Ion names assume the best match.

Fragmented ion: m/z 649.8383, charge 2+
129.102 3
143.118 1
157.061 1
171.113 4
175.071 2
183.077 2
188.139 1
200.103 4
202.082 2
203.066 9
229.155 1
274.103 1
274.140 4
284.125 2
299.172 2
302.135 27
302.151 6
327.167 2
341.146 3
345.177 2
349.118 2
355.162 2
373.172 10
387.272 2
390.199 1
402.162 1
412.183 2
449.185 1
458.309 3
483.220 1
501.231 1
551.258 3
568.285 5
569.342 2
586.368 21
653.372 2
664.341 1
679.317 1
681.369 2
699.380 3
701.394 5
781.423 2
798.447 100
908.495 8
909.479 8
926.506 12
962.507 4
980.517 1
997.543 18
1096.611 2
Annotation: internal VA-CO (143.118); internal VA (171.113); a2 (175.071); internal AQ (200.103); b2 (203.066); a3 (274.140); b3-H2O (284.125); internal VAQ (299.172); b3 (302.135); internal QPD (341.146); a4 (345.177); b4-H2O (355.162); b4 (373.172); y3 (387.272); internal AQPD (412.183); y4 (458.309); b5-H2O (483.220); b5 (501.231); internal PDQAR (568.285); y5-NH3 (569.342); y5 (586.368); internal PDQARI (681.369); y6 (701.394); y7-NH3 (781.423); y7 (798.447); y8-H2O (908.495); y8-NH3 (909.479); y8 (926.506); y9-NH3 (980.517); y9 (997.543); y10 (1096.611)
Best candidate: SDVAQPDQARIV (0.99)
Mods: none | Calculated monoisotopic mass: 1297.6626 Da | Mass error: -0.4 ppm | Share of listed intensity explained: 87% | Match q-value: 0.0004 | Protein's organism: Caenorhabditis elegans | Specificity: one end was not made by the enzyme | Order not fixed by the main ion series: S1-D2, R10-V12

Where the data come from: Sample origin: Caenorhabditis elegans. Digestion was done with chymotrypsin.